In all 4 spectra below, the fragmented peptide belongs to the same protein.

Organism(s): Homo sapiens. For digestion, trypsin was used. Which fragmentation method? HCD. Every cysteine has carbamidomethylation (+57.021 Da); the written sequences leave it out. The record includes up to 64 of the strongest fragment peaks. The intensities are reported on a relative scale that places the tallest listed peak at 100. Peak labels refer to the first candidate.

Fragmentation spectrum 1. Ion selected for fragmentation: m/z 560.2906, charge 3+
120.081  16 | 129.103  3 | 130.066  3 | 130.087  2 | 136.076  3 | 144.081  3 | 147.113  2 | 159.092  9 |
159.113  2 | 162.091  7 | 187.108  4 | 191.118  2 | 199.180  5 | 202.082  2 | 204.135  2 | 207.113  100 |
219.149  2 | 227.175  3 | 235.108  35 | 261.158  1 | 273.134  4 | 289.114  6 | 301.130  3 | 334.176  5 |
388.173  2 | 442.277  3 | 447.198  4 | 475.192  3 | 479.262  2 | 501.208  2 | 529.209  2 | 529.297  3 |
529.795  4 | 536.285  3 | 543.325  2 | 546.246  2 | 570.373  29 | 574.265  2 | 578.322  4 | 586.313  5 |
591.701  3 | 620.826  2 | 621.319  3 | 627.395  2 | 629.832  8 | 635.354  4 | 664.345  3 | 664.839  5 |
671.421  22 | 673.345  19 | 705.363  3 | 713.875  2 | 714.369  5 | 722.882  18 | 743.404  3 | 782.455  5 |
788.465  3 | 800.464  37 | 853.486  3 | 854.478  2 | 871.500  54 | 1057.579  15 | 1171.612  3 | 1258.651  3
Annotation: 147.113: y1 +K, 204.135: y2 +G, 159.113: y3²⁺ +L, 570.373: y5 +PR, 671.421: y6 +T, 800.464: y7 +E, 871.500: y8 +A, 1057.579: y9 +W, 529.297: y9²⁺, 586.313: y10²⁺ +N, 1258.651: y11 +S, 629.832: y11²⁺, 673.345: y12²⁺ +S, 722.882: y13²⁺ +V, 235.108: b2 +SF, 334.176: b3 +V, 129.103: y1-H2O, 130.087: y1-NH3, 187.108: y2-NH3, 782.455: y7-H2O, 853.486: y8-H2O, 854.478: y8-NH3, 620.826: y11-H2O²⁺, 621.319: y11-NH3²⁺, 664.345: y12-H2O²⁺, 664.839: y12-NH3²⁺, 713.875: y13-H2O²⁺, 714.369: y13-NH3²⁺, 207.113: a2, 202.082: int. SN, 273.134: int. NW-CO, 289.114: int. SSN, 301.130: int. NW, 475.192: int. SSNW, 501.208: int. NWAE, 120.081: imm F, 159.092: imm W
Possible identities:
- SFVSSNWAETPRLGK [99%]

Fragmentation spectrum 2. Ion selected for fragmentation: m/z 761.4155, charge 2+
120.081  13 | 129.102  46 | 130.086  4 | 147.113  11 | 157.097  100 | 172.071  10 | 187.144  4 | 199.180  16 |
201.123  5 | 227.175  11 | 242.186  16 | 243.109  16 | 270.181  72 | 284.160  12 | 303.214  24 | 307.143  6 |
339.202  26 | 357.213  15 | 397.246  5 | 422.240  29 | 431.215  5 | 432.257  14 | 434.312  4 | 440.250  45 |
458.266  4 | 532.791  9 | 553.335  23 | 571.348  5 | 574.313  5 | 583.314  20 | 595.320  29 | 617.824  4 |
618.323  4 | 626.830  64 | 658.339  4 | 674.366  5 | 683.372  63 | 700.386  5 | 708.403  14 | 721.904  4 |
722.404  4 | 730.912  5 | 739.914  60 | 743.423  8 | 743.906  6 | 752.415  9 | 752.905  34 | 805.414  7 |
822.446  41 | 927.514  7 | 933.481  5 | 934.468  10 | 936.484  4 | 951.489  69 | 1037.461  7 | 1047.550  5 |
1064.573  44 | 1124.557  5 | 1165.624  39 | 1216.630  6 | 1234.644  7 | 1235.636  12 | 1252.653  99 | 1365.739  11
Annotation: 147.113: y1 +K, 303.214: y2 +R, 432.257: y3 +E, 595.320: y4 +Y, 708.403: y5 +L, 822.446: y6 +N, 951.489: y7 +E, 1064.573: y8 +L, 532.791: y8²⁺, 1165.624: y9 +T, 583.314: y9²⁺, 1252.653: y10 +S, 626.830: y10²⁺, 1365.739: y11 +I, 683.372: y11²⁺, 157.097: b1 +[+43.0058]-L, 270.181: b2 +I, 357.213: b3 +S, 571.348: b5 +TL, 700.386: b6 +E, 927.514: b8 +NL, 130.086: y1-NH3, 805.414: y6-NH3, 933.481: y7-H2O, 934.468: y7-NH3, 1047.550: y8-NH3, 574.313: y9-H2O²⁺, 1234.644: y10-H2O, 1235.636: y10-NH3, 617.824: y10-H2O²⁺, 618.323: y10-NH3²⁺, 674.366: y11-H2O²⁺, 339.202: b3-H2O, 440.250: b4-H2O, 553.335: b5-H2O, 129.102: a1, 242.186: a2, 752.415: parent-H2O²⁺, 752.905: parent-NH3²⁺, 201.123: int. IS, 431.215: int. STLE
Possible identities:
- [+43.0058]-LISTLENLYERK [99%]

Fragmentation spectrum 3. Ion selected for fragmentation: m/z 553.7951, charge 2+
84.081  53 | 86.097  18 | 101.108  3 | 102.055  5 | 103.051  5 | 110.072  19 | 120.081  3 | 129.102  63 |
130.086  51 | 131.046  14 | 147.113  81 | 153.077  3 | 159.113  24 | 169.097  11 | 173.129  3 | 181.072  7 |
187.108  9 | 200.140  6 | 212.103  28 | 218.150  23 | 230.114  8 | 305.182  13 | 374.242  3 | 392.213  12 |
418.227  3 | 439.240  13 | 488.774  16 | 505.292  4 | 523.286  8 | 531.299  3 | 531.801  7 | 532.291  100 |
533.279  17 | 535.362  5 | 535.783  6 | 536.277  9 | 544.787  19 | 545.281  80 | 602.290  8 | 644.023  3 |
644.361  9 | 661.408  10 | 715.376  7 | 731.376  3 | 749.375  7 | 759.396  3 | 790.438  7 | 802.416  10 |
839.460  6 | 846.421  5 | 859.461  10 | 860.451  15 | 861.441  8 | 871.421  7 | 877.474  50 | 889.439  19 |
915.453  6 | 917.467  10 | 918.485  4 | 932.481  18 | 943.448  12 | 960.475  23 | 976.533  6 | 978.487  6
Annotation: 147.113: y1 +K, 218.150: y2 +A, 305.182: y3 +S, 392.213: y4 +S, 505.292: y5 +L, 790.438: y7 +ER, 877.474: y8 +S, 439.240: y8²⁺, 976.533: y9 +V, 488.774: y9²⁺, 131.046: b1 +[+43.0058]-S, 230.114: b2 +V, 602.290: b5 +SER, 715.376: b6 +L, 889.439: b8 +SS, 960.475: b9 +A, 129.102: y1-H2O, 130.086: y1-NH3, 200.140: y2-H2O, 859.461: y8-H2O, 860.451: y8-NH3, 212.103: b2-H2O, 871.421: b8-H2O, 943.448: b9-NH3, 103.051: a1, 861.441: a8, 932.481: a9, 544.787: parent-H2O²⁺, 545.281: parent-NH3²⁺, 159.113: int. VS-CO, 169.097: int. VS-H2O, 187.108: int. VS, 84.081: imm K-NH3, 86.097: imm L/I, 101.108: imm K, 102.055: imm E
Possible identities:
- [+43.0058]-SVSERLSSAK [99%]

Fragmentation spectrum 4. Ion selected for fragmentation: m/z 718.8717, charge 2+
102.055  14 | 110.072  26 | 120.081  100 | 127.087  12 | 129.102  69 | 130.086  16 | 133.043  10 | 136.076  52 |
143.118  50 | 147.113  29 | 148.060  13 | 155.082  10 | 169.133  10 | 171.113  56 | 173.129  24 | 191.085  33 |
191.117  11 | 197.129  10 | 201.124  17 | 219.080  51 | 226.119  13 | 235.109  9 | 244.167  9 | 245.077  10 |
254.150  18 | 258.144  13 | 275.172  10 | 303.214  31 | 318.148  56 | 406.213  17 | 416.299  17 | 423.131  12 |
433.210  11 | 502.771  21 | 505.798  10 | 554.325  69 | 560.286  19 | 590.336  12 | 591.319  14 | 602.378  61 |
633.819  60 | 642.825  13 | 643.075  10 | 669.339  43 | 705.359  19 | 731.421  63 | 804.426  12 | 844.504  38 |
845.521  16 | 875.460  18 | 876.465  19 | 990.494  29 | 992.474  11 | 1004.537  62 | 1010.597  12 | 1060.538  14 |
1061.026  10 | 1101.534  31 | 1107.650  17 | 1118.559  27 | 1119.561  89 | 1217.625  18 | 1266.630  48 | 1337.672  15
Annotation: 147.113: y1 +K, 303.214: y2 +R, 416.299: y3 +I, 602.378: y4 +W, 731.421: y5 +E, 844.504: y6 +L, 1004.537: y7 +C, 502.771: y7²⁺, 1119.561: y8 +D, 560.286: y8²⁺, 1266.630: y9 +F, 633.819: y9²⁺, 1337.672: y10 +A, 669.339: y10²⁺, 171.113: b2 +VA, 433.210: b4 +FD, 129.102: y1-H2O, 130.086: y1-NH3, 143.118: a2, 423.131: int. FDC, 102.055: imm E, 120.081: imm F, 133.043: imm C(cam)
Possible identities:
- VAFDCLEWIRK [99%]

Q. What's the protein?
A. RecQ-like DNA helicase BLM (BLM, P54132).

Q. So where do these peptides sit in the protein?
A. SFVSSNWAETPRLGK (499-513), SVSERLSSAK (595-604), LISTLENLYERK (776-787), VAFDCLEWIRK (874-884).

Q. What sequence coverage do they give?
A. 48 of 1417 amino acid residues (3%).